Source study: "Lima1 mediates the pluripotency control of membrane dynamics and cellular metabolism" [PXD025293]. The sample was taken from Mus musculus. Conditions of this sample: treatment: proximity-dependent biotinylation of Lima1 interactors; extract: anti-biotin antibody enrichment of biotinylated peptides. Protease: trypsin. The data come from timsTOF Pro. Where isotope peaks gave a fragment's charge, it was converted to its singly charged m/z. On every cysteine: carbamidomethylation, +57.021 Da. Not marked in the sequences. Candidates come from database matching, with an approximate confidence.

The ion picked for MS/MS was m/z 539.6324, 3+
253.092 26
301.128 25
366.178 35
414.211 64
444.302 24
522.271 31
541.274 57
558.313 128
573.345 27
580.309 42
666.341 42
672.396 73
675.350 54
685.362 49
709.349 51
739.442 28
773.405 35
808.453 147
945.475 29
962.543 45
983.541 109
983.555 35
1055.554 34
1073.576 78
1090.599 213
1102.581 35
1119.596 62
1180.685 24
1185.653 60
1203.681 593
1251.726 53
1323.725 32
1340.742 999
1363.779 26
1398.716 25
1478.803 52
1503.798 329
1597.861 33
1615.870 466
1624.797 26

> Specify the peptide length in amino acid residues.
Peptide length = 12 residues.

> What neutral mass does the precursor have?
In daltons, 1615.875, from (m/z − 1.00728) × 3.

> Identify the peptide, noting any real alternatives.
IYHLQLFEELRR [confident, 99%]

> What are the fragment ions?
mz,ion
1340.742,y10
1203.681,y9
1503.798,y11
1090.599,y8
1073.576,y8-NH3
414.211,b3
685.362,y5-NH3
962.543,y7
1323.725,y10-NH3
573.345,y4
301.128,internal-YH
444.302,y3

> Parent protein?
Pyruvate kinase PKM (Pkm, P52480), residues 389 to 400.

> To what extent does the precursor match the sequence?
Calculated m/z: 539.6351; error: -5.0 ppm.

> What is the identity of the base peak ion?
m/z: 1340.742 | Ion: y10 | Description: the last 10 residues (HLQLFEELRR), charge 1+